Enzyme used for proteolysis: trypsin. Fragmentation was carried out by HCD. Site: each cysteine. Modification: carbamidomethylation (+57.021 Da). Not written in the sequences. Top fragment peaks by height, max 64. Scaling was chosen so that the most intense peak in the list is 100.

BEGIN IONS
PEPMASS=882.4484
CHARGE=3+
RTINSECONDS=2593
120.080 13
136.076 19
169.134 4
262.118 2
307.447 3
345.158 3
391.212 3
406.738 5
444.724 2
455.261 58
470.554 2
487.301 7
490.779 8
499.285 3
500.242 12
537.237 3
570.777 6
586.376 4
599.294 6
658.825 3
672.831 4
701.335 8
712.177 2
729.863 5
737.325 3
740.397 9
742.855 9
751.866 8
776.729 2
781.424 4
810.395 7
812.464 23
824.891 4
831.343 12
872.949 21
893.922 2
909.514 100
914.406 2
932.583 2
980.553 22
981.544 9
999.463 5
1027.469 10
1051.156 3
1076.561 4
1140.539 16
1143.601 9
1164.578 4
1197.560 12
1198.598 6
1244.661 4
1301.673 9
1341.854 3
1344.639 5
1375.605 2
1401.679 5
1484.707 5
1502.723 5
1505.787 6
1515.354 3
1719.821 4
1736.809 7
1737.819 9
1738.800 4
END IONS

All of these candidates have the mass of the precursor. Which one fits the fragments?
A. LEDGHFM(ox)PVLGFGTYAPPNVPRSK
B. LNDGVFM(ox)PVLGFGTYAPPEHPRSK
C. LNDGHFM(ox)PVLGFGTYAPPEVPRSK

Choose C, LNDGHFM(ox)PVLGFGTYAPPEVPRSK. In terms of matched b and y ions, the counts are 2 for A, 1 for B and 26 for C.

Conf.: 99%
Fragment matches: 120.080 immonium F, 136.076 immonium Y, 262.118 int. GFG, 406.738 y7^2, 455.261 y8^2, 487.301 y4, 490.779 y9^2, 537.237 b5, 570.777 b10^2, 586.376 y5, 599.294 b11^2, 672.831 b12^2, 701.335 b13^2, 742.855 b14-H2O^2, 751.866 b14^2, 812.464 y7, 824.891 b15-NH3^2, 831.343 b7, 909.514 y8, 980.553 y9, 1027.469 b9, 1140.539 b10, 1143.601 y10, 1197.560 b11, 1244.661 y11, 1301.673 y12, 1344.639 b12, 1401.679 b13, 1484.707 b14-H2O, 1502.723 b14, 1505.787 y14, 1736.809 b16, 1737.819 b16+i